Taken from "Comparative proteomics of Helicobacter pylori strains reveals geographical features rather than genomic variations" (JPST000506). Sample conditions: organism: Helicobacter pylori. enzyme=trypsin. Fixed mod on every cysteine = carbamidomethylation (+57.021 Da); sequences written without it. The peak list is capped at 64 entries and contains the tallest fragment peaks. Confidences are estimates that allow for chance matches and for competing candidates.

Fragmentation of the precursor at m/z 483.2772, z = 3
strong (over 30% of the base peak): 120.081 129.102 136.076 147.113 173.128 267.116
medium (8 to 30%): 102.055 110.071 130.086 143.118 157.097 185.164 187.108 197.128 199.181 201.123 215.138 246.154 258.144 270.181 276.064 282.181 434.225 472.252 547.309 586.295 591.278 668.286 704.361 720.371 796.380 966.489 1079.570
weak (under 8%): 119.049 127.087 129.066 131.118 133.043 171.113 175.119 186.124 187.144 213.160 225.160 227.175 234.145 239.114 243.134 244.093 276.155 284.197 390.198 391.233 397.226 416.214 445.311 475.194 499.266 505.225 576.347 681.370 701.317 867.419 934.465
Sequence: VGVLIGIKYDNEK
Probability: 98%
Other candidates: nothing close
Calculated monoisotopic mass: 1446.8082 Da; Precursor mass error: +1.1 ppm; Bonds covered: 9 of 12; Protein match: Elongation factor Ts (tsf, P55975); Location: 164-176; Observed mass: 1446.810 Da; Order not shown by the fragments: V1-G2, V3-L4, G6-I7
Marked peaks: 147.113 y1, 276.155 y2, 390.198 y3, 505.225 y4, 668.286 y5, 796.380 y6, 966.489 y8, 1079.570 y9, 157.097 b2, 130.086 y1-NH3, 258.144 y2-H2O, 129.102 a2, 270.181 GVL internal, 284.197 LIG internal, 102.055 Imm-E, 136.076 Imm-Y